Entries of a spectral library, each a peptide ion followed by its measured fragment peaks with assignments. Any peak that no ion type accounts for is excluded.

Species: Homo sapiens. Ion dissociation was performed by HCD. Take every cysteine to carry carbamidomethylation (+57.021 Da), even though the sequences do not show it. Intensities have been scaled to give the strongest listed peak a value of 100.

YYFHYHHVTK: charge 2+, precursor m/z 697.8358
1. [110.072, 73.44] [imm(H)]
2. [120.082, 5.19] [imm(F)]
3. [129.102, 40.14] [y1-H2O]
4. [130.087, 18.55] [y1-NH3]
5. [136.076, 88.96] [imm(Y)]
6. [147.113, 26.32] [y1]
7. [201.124, 5.91] [internal-VT]
8. [209.140, 21.52] [internal-HV-CO]
9. [230.150, 20.89] [y2-H2O]
10. [237.135, 29.83] [internal-HV]
11. [248.161, 56.54] [y2]
12. [257.139, 7.76] [internal-FH-CO]
13. [275.126, 20.68] [internal-HH]
14. [285.135, 22.55] [internal-FH]
15. [299.139, 100.00] [a2]
16. [301.130, 19.41] [internal-HY]
17. [327.135, 38.13] [b2]
18. [347.230, 10.70] [y3]
19. [374.196, 5.12] [internal-HHV]
20. [438.189, 10.93] [internal-HYH]
21. [448.198, 11.33] [internal-YFH]
22. [484.289, 22.72] [y4]
23. [583.269, 7.68] [a4]
24. [611.261, 9.66] [b4]
25. [621.346, 21.00] [y5]
26. [774.332, 9.99] [b5]
27. [784.412, 11.27] [y6]
28. [911.390, 18.70] [b6]
29. [1048.442, 9.95] [b7]
Confidence: near certain, 99%

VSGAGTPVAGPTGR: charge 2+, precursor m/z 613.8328
1. [159.113, 4.99] [a2]
2. [175.120, 6.29] [y1]
3. [187.109, 3.09] [b2]
4. [226.120, 9.21] [b3-H2O]
5. [244.131, 7.64] [b3]
6. [377.715, 12.29] [y8²⁺]
7. [447.744, 2.94] [y10-H2O²⁺]
8. [455.228, 16.24] [b6-H2O]
9. [487.264, 15.34] [y5]
10. [511.778, 2.98] [y12-H2O²⁺]
11. [555.290, 8.05] [y13-H2O²⁺]
12. [558.302, 16.48] [y6]
13. [657.373, 5.47] [y7]
14. [754.423, 100.00] [y8]
15. [855.468, 6.73] [y9]
16. [912.498, 19.02] [y10]
17. [1040.554, 7.63] [y12]
Confidence: near certain, 99%

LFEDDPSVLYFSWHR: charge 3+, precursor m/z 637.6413
1. [120.081, 66.46] [imm(F)]
2. [136.076, 7.11] [imm(Y)]
3. [167.081, 4.39] [internal-PS-H2O]
4. [175.119, 13.06] [y1]
5. [185.092, 3.30] [internal-PS]
6. [233.165, 100.00] [a2]
7. [249.123, 7.34] [internal-FE-CO]
8. [261.160, 28.34] [b2]
9. [266.150, 5.77] [internal-PSV-H2O]
10. [277.118, 8.40] [internal-FE]
11. [284.161, 6.20] [internal-PSV]
12. [312.178, 10.31] [y2]
13. [342.093, 4.22] [internal-EDD-H2O]
14. [360.104, 2.49] [internal-EDD]
15. [390.202, 1.90] [b3]
16. [392.145, 2.41] [internal-FED]
17. [397.245, 4.16] [internal-PSVL]
18. [448.212, 1.73] [y6²⁺]
19. [498.256, 9.84] [y3]
20. [504.756, 1.87] [y7²⁺]
21. [507.172, 5.30] [internal-FEDD]
22. [560.309, 1.95] [internal-PSVLY]
23. [585.289, 28.05] [y4]
24. [620.251, 2.05] [b5]
25. [646.332, 44.51] [y10²⁺]
26. [703.846, 8.33] [y11²⁺]
27. [732.357, 37.55] [y5]
28. [761.359, 10.72] [y12²⁺]
29. [816.876, 8.73] [y13-H2O²⁺]
30. [817.375, 10.28] [y13-H2O²⁺ M+1]
31. [825.881, 22.29] [y13²⁺]
32. [885.395, 1.96] [b8-H2O]
33. [895.421, 43.85] [y6]
34. [899.416, 9.27] [y14²⁺]
35. [903.409, 4.99] [b8]
36. [1008.504, 39.26] [y7]
37. [1016.491, 1.83] [b9]
38. [1107.573, 5.24] [y8]
39. [1194.604, 3.41] [y9]
40. [1291.657, 7.84] [y10]
Confidence: near certain, 99%